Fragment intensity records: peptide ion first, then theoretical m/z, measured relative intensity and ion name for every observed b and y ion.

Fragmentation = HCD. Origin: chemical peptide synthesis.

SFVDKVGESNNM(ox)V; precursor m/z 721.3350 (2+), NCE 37
118.086 8 y1
235.108 999 b2
265.122 205 y2
334.176 122 b3
379.165 83 y3
449.203 116 b4
577.298 62 b5
580.240 20 y5
589.278 12 b11++
676.366 292 b6
733.388 58 b7
862.430 49 b8
865.372 10 y8
949.463 34 b9
993.467 22 y9
1063.505 68 b10
1108.494 56 y10
1177.548 42 b11
1207.562 29 y11

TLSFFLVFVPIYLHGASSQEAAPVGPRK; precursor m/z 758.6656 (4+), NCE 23
147.113 69 y1
215.139 532 b2
302.171 223 b3
327.208 78 y6++
449.239 77 b4
596.308 185 b5
649.347 49 y13++
653.409 76 y6
660.022 864 y19+++
677.857 100 y14++
693.044 456 y20+++
709.392 197 b6
742.067 715 y21+++
746.387 126 y15++
775.090 630 y22+++
808.460 174 b7
812.785 399 y23+++
861.808 266 y24+++
903.503 100 b16++
939.841 230 y26+++
989.529 999 y19++
990.535 562 b18++
1039.063 186 y20++
1112.597 264 y21++
1162.131 136 y22++

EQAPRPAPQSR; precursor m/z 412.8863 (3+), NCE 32
175.119 103 y1
244.135 151 y4++
258.108 49 b2
262.151 66 y2
390.210 133 y3
406.230 113 y7++
454.757 999 y8++
487.262 273 y4
490.275 936 y9++
554.305 91 y10++
655.352 197 y6

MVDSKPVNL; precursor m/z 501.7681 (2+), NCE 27
132.102 52 y1
231.116 338 b2
246.145 58 y2
345.213 3 y3
346.143 58 b3
386.714 3 y7++
433.175 15 b4
442.266 180 y4
561.270 20 b5
570.361 41 y5
657.393 157 y6
757.391 45 b7
772.420 999 y7
871.488 241 y8

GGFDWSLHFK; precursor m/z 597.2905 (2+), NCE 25
115.050 40 b2
147.113 201 y1
262.119 340 b3
294.181 559 y2
377.146 518 b4
409.221 104 y6++
431.240 422 y3
466.735 358 y7++
540.269 775 y8++
544.324 259 y4
563.225 193 b5
568.780 296 y9++
631.356 999 y5
650.257 66 b6
763.341 45 b7
817.436 836 y6
900.400 249 b8
932.462 763 y7
1047.468 119 b9
1079.531 51 y8

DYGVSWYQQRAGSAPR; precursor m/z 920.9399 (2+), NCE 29
175.119 52 y1
272.172 48 y2
279.098 39 b2
336.119 117 b3
343.209 17 y3
435.187 30 b4
487.262 22 y5
522.219 12 b5
558.299 50 y6
660.334 16 y11++
753.384 13 y13++
781.895 21 y14++
863.426 999 y15++
970.518 13 y9
1283.580 20 b10
1498.671 12 b13
1569.708 44 b14
1666.761 12 b15

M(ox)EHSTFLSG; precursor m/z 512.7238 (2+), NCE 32
163.071 999 y2
276.155 33 y3
277.085 17 b2
301.616 21 b5++
375.150 19 b6++
414.144 178 b3
475.208 22 b8++
501.176 118 b4
602.224 257 b5
749.292 770 b6
862.376 284 b7

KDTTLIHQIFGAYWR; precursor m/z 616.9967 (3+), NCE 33
173.092 34 b3++
175.119 165 y1
244.129 86 b2
345.177 28 b3
361.198 64 y2
405.229 195 b7++
469.259 543 b8++
524.262 137 y3
525.801 91 b9++
559.309 81 b5
589.299 359 y9++
595.299 111 y4
645.841 72 y10++
652.320 544 y5
672.393 249 b6
744.896 37 b13++
752.907 58 y12++
799.389 999 y6
803.430 195 y13++
809.452 339 b7
860.944 285 y14++
912.473 669 y7
937.510 64 b8
1040.531 402 y8
1177.590 203 y9
1290.674 63 y10

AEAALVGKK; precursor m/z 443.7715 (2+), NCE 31
147.113 616 y1
201.087 707 b2
272.124 242 b3
332.229 271 y3
343.732 133 y7++
431.298 262 y4
544.382 224 y5
615.419 283 y6
686.456 999 y7

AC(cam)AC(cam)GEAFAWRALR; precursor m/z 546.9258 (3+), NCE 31
175.119 60 y1
232.075 192 b2
288.203 4 y2
303.112 41 b3
359.240 14 y3
386.732 4 y6++
460.267 14 y7++
495.785 89 y8++
560.307 34 y9++
588.817 275 y10++
668.833 486 y11++
704.351 999 y12++
784.366 43 y13++